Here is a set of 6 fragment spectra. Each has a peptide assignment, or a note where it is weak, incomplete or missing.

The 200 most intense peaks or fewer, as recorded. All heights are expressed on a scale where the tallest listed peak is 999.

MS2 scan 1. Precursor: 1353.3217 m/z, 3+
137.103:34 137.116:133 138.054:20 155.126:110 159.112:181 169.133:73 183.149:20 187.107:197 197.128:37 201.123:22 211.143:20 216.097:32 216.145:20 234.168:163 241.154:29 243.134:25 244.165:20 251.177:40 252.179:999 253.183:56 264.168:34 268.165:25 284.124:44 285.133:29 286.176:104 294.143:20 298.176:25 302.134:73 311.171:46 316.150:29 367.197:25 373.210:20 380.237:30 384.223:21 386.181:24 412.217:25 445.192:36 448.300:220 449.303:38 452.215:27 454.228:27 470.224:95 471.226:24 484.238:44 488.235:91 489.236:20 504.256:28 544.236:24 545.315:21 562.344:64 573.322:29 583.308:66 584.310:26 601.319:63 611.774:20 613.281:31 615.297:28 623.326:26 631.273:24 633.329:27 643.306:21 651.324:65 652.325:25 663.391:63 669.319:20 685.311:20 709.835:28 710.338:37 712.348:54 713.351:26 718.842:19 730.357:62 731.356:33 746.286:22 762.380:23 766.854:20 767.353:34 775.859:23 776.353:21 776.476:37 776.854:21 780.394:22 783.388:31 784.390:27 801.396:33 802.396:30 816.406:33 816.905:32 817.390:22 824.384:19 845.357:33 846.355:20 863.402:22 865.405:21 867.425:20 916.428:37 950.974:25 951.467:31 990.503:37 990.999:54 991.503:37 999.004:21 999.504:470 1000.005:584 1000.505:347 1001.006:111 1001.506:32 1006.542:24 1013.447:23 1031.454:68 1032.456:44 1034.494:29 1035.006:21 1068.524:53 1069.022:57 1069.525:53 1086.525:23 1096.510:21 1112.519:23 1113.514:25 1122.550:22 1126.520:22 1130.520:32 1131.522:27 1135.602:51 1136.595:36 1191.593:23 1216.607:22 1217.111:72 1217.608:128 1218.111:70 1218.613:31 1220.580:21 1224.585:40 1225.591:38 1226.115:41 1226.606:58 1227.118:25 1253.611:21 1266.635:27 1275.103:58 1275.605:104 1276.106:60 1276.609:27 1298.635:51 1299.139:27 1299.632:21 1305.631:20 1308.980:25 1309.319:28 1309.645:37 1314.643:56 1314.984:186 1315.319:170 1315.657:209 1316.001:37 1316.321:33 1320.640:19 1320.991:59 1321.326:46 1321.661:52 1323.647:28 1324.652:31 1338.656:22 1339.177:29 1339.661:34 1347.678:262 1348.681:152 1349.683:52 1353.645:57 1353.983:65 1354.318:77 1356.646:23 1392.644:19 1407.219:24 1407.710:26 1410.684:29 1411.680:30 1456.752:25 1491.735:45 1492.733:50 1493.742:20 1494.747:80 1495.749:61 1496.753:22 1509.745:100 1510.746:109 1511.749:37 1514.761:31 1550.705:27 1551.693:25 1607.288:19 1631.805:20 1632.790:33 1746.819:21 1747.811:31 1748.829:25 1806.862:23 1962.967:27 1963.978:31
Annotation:
y1 155.126
y2 252.179
y4 448.300
y5 562.344
y6 663.391
y7 776.476
y10 1135.602
y12 1347.678
y13 1494.747
y14 1631.805
y14^2 816.406
y17^2 950.974
y18^2 999.504
y20^2 1126.520
y23^2 1275.103
y24^2 1324.652
b2 187.107
b3 286.176
b4 373.210
b5 488.235
b6 601.319
b7 730.357
b8 801.396
b9 916.428
b10 1031.454
b11 1130.520
b12 1266.635
b13 1323.647
b14 1410.684
b15 1509.745
y1-H2O 137.116
y2-H2O 234.168
y5-NH3 545.315
y18-H2O^2 990.503
y18-NH3^2 990.999
y23-H3PO4^2 1226.115
b3-H2O 268.165
b5-H2O 470.224
b6-H2O 583.308
b7-H2O 712.348
b8-H2O 783.388
b10-H2O 1013.447
b11-H2O 1112.519
b13-H2O 1305.631
b15-H2O 1491.735
b15-NH3 1492.733
b20-H3PO4 1962.967
a2 159.112
a6 573.322
parent-H3PO4^3 1320.640
int(VP-CO) 169.133
int(PL-CO) 183.149
int(VP) 197.128
int(LS) 201.123
int(PL) 211.143
int(TN) 216.097
int(LE) 243.134
int(VSD-H2O) 284.124
int(HF) 285.133
int(PLS) 298.176
int(VSD) 302.134
int(NPV) 311.171
int(SDL) 316.150
int(PPAT) 367.197
int(VK[Label:13C(6)15N(2)]GS) 380.237
int(THF) 386.181
int(TNPV) 412.217
int(SDLE) 445.192
int(PPATH) 504.256
int(PPATHF) 651.324
int(PDETEI) 685.311
y2 iso1 253.183
y4 iso1 449.303
b5-H2O iso1 471.226
b5 iso1 489.236
b6-H2O iso1 584.310
int(PPATHF) iso1 652.325
b7-H2O iso1 713.351
b7 iso1 731.356
b8-H2O iso1 784.390
b8 iso1 802.396
y14^2 iso1 816.905
y17^2 iso1 951.467
y18-NH3^2 iso1 991.503
y18^2 iso1 1000.005
y18^2 iso2 1000.505
y18^2 iso3 1001.006
b10 iso1 1032.456
b11-H2O iso1 1113.514
b11 iso1 1131.522
y10 iso1 1136.595
y23-H3PO4^2 iso1 1226.606
y23-H3PO4^2 iso2 1227.118
y23^2 iso1 1275.605
y23^2 iso2 1276.106
y23^2 iso3 1276.609
parent-H3PO4^3 iso1 1320.991
parent-H3PO4^3 iso2 1321.326
parent-H3PO4^3 iso3 1321.661
y12 iso1 1348.681
y12 iso2 1349.683
b14 iso1 1411.680
b15-NH3 iso1 1493.742
y13 iso1 1495.749
y13 iso2 1496.753
b15 iso1 1510.746
b15 iso2 1511.749
y14 iso1 1632.790
b20-H3PO4 iso1 1963.978
Leading candidate: SVVSDLEADDVK[Label:13C(6)15N(2)]GSVPLSSS[Phospho]PPATHFPDETEITNPVPK[Label:13C(6)15N(2)] - 55% / SVVSDLEADDVK[Label:13C(6)15N(2)]GSVPLS[Phospho]SSPPATHFPDETEITNPVPK[Label:13C(6)15N(2)] - 30% / SVVSDLEADDVK[Label:13C(6)15N(2)]GSVPLSS[Phospho]SPPATHFPDETEITNPVPK[Label:13C(6)15N(2)] - 10%

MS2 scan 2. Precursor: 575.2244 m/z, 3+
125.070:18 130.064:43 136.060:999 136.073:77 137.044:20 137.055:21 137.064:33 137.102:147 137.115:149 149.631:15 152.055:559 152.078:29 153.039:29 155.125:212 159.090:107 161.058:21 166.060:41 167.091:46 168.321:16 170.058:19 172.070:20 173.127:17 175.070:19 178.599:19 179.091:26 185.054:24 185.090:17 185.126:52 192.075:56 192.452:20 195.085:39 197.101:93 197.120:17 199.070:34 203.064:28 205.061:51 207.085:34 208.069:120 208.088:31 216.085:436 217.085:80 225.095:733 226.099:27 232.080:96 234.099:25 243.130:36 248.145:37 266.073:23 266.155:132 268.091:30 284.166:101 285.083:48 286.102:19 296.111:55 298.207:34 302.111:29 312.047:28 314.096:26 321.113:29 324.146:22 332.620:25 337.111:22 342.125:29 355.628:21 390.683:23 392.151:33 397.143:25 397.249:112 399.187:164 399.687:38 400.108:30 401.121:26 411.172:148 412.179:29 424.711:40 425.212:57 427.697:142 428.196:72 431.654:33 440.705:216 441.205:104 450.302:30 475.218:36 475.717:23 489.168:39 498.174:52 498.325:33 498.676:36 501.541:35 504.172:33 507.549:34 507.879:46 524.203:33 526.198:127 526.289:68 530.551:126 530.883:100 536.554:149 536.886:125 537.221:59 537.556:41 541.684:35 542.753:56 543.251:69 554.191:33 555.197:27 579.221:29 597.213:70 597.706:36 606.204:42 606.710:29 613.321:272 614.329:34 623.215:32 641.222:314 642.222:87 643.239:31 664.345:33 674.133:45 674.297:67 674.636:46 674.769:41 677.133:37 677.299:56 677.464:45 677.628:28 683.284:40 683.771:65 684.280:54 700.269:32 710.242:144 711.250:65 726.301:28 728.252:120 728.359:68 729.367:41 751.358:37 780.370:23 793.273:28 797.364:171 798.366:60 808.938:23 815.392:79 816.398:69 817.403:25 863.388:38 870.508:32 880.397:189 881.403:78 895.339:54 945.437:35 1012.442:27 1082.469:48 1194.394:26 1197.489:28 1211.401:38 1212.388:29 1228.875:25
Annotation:
y1 155.125
y2 284.166
y3 397.249
y4 526.289
y5 613.321
y7 895.339
b2 225.095
b3 411.172
b4 526.198
b5 641.222
b5^2 321.113
b6 728.252
y1-H2O 137.115
y2-H2O 266.155
y7-H3PO4 797.364
y7-H3PO4^2 399.187
b2-H2O 207.085
b5-H2O 623.215
b6-H2O 710.242
b6-H2O^2 355.628
a2 197.101
a6 700.269
int(WDDS) 504.172
int(HWDD) 554.191
immonium W 159.090
b2 iso1 226.099
y7-H3PO4^2 iso1 399.687
b3 iso1 412.179
y5 iso1 614.329
b5 iso1 642.222
b6-H2O iso1 711.250
y7-H3PO4 iso1 798.366
Leading candidate: SHWDDSTS[Phospho]DSELEK[Label:13C(6)15N(2)] - 95%
Monoisotopic mass: 1722.6502 Da
Share of listed intensity explained: 33%
Bond coverage: 11 of 13
Residues whose order the peaks leave open: S1-H2, S8-D9

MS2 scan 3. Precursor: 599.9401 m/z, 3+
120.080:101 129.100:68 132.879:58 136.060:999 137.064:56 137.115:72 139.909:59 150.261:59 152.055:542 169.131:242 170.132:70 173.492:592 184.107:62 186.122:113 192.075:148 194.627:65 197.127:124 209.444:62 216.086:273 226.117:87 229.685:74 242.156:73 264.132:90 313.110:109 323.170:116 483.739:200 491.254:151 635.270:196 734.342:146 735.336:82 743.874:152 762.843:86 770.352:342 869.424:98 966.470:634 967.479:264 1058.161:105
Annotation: none made
Leading candidate: unidentified

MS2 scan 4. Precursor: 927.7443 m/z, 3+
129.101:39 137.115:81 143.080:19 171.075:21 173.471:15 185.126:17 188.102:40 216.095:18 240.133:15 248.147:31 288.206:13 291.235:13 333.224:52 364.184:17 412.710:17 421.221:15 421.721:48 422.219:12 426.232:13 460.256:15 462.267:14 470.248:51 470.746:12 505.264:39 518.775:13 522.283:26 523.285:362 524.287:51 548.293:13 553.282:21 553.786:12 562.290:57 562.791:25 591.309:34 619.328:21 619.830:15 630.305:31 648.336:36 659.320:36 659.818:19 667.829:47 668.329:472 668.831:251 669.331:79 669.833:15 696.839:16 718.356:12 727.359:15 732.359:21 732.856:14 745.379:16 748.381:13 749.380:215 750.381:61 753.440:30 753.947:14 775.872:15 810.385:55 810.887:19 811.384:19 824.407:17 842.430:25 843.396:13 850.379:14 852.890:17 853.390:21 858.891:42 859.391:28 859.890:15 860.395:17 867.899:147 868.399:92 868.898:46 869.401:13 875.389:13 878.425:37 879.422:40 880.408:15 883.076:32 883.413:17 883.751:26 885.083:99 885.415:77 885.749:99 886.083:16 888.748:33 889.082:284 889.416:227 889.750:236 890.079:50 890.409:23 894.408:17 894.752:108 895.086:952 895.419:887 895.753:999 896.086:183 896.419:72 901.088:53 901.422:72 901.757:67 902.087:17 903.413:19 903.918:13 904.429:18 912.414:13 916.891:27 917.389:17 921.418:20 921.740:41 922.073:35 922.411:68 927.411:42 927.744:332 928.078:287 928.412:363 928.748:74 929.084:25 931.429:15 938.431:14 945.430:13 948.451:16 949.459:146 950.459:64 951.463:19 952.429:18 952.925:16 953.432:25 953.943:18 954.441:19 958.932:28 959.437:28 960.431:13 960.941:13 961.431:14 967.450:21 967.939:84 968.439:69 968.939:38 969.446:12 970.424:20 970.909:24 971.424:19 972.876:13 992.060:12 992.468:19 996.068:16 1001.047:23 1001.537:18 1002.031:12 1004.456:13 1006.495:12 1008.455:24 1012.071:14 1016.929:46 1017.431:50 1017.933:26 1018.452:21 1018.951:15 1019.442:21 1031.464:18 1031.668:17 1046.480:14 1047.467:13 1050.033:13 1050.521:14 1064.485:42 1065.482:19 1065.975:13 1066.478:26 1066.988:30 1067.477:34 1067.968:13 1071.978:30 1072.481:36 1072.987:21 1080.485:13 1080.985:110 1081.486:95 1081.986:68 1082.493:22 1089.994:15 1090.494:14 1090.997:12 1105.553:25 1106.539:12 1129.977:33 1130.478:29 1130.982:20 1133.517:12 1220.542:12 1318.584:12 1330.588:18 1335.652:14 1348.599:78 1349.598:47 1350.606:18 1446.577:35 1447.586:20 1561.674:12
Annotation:
y1 185.126
y4 426.232
y5 523.285
y7 749.380
y8 878.425
y9 949.459
y10 1064.485
y14 1446.577
b2 333.224
b3 462.267
b4 591.309
b5 648.336
b6 745.379
b7 842.430
b7^2 421.721
b8^2 470.248
b9^2 518.775
b10^2 562.290
b12 1335.652
b12^2 668.329
b13^2 696.839
b14^2 732.359
b15^2 775.872
b17^2 916.891
b19^2 1016.929
b21^2 1129.977
y10-H2O 1046.480
y10-NH3 1047.467
y11-H3PO4 1133.517
y12-H3PO4 1220.542
y14-H3PO4 1348.599
y19-H3PO4^2 921.418
y21-H3PO4^2 1018.452
b6-H2O^2 364.184
b7-H2O^2 412.710
b10-H2O 1105.553
b10-NH3 1106.539
b10-H2O^2 553.282
b12-H2O^2 659.320
b16-H3PO4^2 810.385
b16-H2O^2 850.379
b17-H3PO4^2 867.899
b18-H3PO4^2 903.413
b19-H3PO4^2 967.939
b21-H3PO4^2 1080.985
parent-H3PO4^3 895.086
parent-H2O^3 921.740
parent^3 927.744
int(GAS) 216.095
b7^2 iso1 422.219
b8^2 iso1 470.746
y5 iso1 524.287
b10-H2O^2 iso1 553.786
b10^2 iso1 562.791
b12-H2O^2 iso1 659.818
b12^2 iso1 668.831
b12^2 iso2 669.331
b12^2 iso3 669.833
b14^2 iso1 732.856
y7 iso1 750.381
b16-H3PO4^2 iso1 810.887
b16-H3PO4^2 iso2 811.384
b17-H3PO4^2 iso1 868.399
b17-H3PO4^2 iso2 868.898
b17-H3PO4^2 iso3 869.401
y8 iso1 879.422
parent-H3PO4^3 iso1 895.419
parent-H3PO4^3 iso2 895.753
parent-H3PO4^3 iso3 896.086
b18-H3PO4^2 iso1 903.918
b18-H3PO4^2 iso2 904.429
b17^2 iso1 917.389
parent-H2O^3 iso1 922.073
parent-H2O^3 iso2 922.411
parent^3 iso1 928.078
parent^3 iso2 928.412
parent^3 iso3 928.748
y9 iso1 950.459
y9 iso2 951.463
b19-H3PO4^2 iso1 968.439
b19-H3PO4^2 iso2 968.939
b19-H3PO4^2 iso3 969.446
b19^2 iso1 1017.431
b19^2 iso2 1017.933
y21-H3PO4^2 iso1 1018.951
y21-H3PO4^2 iso2 1019.442
y10 iso1 1065.482
b21-H3PO4^2 iso1 1081.486
b21-H3PO4^2 iso2 1081.986
b21-H3PO4^2 iso3 1082.493
b21^2 iso1 1130.478
b21^2 iso2 1130.982
y14-H3PO4 iso1 1349.598
y14-H3PO4 iso2 1350.606
y14 iso1 1447.586
Leading candidate: R[Label:13C(6)15N(4)]R[Label:13C(6)15N(4)]EEGPPPPSPDGASS[Phospho]DAEPEPPSGR[Label:13C(6)15N(4)] - 95% / R[Label:13C(6)15N(4)]R[Label:13C(6)15N(4)]EEGPPPPSPDGAS[Phospho]SDAEPEPPSGR[Label:13C(6)15N(4)] - 5%
Monoisotopic mass: 2780.2181 Da
Share of listed intensity explained: 71%
Bond coverage: 20 of 25
Residues whose order the peaks leave open: P11-D12, P20-E21, P23-G25

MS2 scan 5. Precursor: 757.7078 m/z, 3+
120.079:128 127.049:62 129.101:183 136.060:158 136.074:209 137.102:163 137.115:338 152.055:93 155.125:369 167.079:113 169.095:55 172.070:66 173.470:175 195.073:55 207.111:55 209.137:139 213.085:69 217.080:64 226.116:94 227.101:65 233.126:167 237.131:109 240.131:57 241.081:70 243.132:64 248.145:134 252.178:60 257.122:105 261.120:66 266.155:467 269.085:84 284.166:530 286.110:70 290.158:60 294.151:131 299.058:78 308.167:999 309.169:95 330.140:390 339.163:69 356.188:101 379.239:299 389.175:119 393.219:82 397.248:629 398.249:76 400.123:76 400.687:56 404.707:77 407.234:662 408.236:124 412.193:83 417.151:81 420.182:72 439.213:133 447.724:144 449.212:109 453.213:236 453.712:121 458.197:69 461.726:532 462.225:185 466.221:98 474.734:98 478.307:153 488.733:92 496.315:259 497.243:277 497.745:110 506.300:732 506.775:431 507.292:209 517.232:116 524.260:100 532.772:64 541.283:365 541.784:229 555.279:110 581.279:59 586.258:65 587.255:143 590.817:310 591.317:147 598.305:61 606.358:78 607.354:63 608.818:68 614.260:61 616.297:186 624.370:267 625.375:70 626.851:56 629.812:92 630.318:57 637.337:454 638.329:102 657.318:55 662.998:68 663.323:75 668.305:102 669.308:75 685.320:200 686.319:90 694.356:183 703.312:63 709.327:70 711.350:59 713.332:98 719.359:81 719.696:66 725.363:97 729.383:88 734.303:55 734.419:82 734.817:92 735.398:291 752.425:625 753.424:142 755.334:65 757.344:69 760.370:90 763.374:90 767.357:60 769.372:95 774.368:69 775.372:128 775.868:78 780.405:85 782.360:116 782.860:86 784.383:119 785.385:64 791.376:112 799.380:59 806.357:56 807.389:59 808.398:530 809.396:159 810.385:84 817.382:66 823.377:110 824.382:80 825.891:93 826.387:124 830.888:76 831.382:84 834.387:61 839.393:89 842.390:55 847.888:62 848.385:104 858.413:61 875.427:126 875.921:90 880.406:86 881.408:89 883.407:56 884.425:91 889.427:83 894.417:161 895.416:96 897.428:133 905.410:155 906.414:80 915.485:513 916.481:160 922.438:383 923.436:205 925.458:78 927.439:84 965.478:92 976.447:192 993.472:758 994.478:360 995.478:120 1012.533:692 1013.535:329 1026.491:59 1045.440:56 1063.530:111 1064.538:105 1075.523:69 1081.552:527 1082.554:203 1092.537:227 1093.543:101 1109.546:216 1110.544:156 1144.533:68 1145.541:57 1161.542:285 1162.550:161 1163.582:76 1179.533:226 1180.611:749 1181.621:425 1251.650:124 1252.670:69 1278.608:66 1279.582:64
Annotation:
y1 155.125
y2 284.166
y3 397.248
y4 496.315
y5 624.370
y6 752.425
y7 915.485
y8 1012.533
y8^2 506.775
y9 1179.533
y10 1278.608
y15^2 883.407
b3 308.167
b4 407.234
b5 506.300
b6 637.337
b7 694.356
b8 808.398
b8^2 404.707
b9 922.438
b9^2 461.726
b10 993.472
b10^2 497.243
b11 1092.537
y1-H2O 137.115
y2-H2O 266.155
y3-H2O 379.239
y4-H2O 478.307
y5-H2O 606.358
y6-H2O 734.419
y6-NH3 735.398
y9-H3PO4 1081.552
y9-H3PO4^2 541.283
y10-H3PO4 1180.611
y10-H3PO4^2 590.817
y11-H3PO4 1251.650
b3-H2O 290.158
b8-NH3 791.376
b9-NH3 905.410
b9-NH3^2 453.213
b10-NH3 976.447
b10-NH3^2 488.733
b11-NH3 1075.523
b12-H3PO4 1161.542
b12-H3PO4^2 581.279
b13-H3PO4^2 629.812
b14-H3PO4^2 711.350
b15-H3PO4^2 775.372
b16-H3PO4^2 839.393
a8 780.405
a10 965.478
a11 1064.538
int(GN) 172.070
int(HV-CO) 209.137
int(PY-CO) 233.126
int(HV) 237.131
int(IE) 243.132
int(QQ) 257.122
int(PY) 261.120
int(GNN) 286.110
int(GHV) 294.151
int(QQV) 356.188
int(PYQ) 389.175
int(GHVV) 393.219
int(MGNN) 417.151
int(YQQ) 420.182
int(PYQQ) 517.232
int(PYQQV) 616.297
int(PYQQVI) 729.383
immonium Y 136.074
b3 iso1 309.169
y3 iso1 398.249
b4 iso1 408.236
b9-NH3^2 iso1 453.712
b9^2 iso1 462.225
b10^2 iso1 497.745
y9-H3PO4^2 iso1 541.784
y10-H3PO4^2 iso1 591.317
y5-H2O iso1 607.354
y5 iso1 625.375
b13-H3PO4^2 iso1 630.318
y6 iso1 753.424
b15-H3PO4^2 iso1 775.868
b8 iso1 809.396
b8 iso2 810.385
b9-NH3 iso1 906.414
y7 iso1 916.481
b9 iso1 923.436
b10 iso1 994.478
b10 iso2 995.478
y8 iso1 1013.535
y9-H3PO4 iso1 1082.554
b11 iso1 1093.543
b12-H3PO4 iso1 1162.550
y10-H3PO4 iso1 1181.621
y11-H3PO4 iso1 1252.670
Leading candidate: LGHVVMGNNAVS[Phospho]PYQQVIEK[Label:13C(6)15N(2)] - 99%
Monoisotopic mass: 2270.1010 Da
Share of listed intensity explained: 69%
Bond coverage: 17 of 19
Residues whose order the peaks leave open: L1-H3

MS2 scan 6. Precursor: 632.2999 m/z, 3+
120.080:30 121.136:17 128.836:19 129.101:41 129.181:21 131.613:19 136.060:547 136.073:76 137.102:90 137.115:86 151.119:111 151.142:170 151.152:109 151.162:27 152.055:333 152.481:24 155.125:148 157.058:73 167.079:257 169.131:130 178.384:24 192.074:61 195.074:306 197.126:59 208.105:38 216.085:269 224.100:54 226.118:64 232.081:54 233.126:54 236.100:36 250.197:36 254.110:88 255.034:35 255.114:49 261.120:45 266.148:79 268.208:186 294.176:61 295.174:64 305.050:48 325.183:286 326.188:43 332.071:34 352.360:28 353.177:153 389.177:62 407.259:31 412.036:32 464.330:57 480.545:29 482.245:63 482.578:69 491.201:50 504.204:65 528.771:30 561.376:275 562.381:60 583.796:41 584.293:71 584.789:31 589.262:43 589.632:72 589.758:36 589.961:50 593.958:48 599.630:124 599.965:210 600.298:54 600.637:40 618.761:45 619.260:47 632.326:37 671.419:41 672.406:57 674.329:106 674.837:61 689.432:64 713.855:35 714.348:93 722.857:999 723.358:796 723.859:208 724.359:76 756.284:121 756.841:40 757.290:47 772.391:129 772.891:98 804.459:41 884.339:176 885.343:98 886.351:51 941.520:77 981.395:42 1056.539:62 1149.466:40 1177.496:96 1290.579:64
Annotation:
y1 155.125
y2 268.208
y4 464.330
y5 561.376
y6 689.432
y7 804.459
y8 941.520
y9 1056.539
y9^2 528.771
y11^2 674.329
y12^2 722.857
y13^2 772.391
b2 255.034
y1-H2O 137.115
y2-H2O 250.197
y6-NH3 672.406
y10-H2O^2 583.796
y10-NH3^2 584.293
y12-H2O^2 713.855
y12-NH3^2 714.348
b2-H3PO4 157.058
b3-H3PO4 254.110
b4-H3PO4 353.177
b11-H3PO4^2 618.761
b13-NH3^2 756.284
parent-H3PO4^3 599.630
int(PVP) 294.176
int(PYQ) 389.177
int(PPVL) 407.259
int(PYQD) 504.204
immonium Y 136.073
y5 iso1 562.381
y10-NH3^2 iso1 584.789
parent-H3PO4^3 iso1 599.965
parent-H3PO4^3 iso2 600.298
parent-H3PO4^3 iso3 600.637
b11-H3PO4^2 iso1 619.260
y11^2 iso1 674.837
y12^2 iso1 723.358
y12^2 iso2 723.859
y12^2 iso3 724.359
y13^2 iso1 772.891
Leading candidate: SS[Phospho]PVPYQDHDQPPVLK[Label:13C(6)15N(2)] - 80% / S[Phospho]SPVPYQDHDQPPVLK[Label:13C(6)15N(2)] - 20%

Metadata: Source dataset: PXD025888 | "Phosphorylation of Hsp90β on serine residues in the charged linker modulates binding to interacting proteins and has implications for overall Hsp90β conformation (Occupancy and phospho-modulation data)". Species sampled: Homo sapiens. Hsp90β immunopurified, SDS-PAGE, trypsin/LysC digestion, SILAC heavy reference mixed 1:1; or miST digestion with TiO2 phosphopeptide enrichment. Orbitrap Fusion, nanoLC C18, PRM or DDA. Which instrument? Orbitrap Fusion.